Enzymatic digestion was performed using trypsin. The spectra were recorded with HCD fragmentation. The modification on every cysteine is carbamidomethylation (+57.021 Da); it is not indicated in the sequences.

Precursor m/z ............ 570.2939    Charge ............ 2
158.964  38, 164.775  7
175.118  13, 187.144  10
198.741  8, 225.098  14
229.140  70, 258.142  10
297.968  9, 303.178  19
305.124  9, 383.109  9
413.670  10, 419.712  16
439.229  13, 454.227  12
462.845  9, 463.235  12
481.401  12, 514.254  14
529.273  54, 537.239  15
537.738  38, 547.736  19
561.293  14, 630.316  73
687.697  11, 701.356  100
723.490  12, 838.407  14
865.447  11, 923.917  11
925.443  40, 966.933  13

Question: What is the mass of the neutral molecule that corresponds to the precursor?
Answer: Multiplying (m/z − 1.00728) by 2 gives a neutral mass of 1138.573 Da.

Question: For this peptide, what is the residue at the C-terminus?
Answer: Arginine, i.e. R.

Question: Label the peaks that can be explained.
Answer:
175.118: y1 +R
303.178: y2 +Q
529.273: y4 +PE
630.316: y5 +T
701.356: y6 +A
838.407: y7 +H
419.712: y7++
925.443: y8 +S
463.235: y8++
439.229: b4
454.227: y8-H2O++
187.144: a2
561.293: precursor-H2O++
225.098: int SH

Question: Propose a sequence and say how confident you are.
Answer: LTSHATPEQR - 99%

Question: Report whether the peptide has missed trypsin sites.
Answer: No missed sites.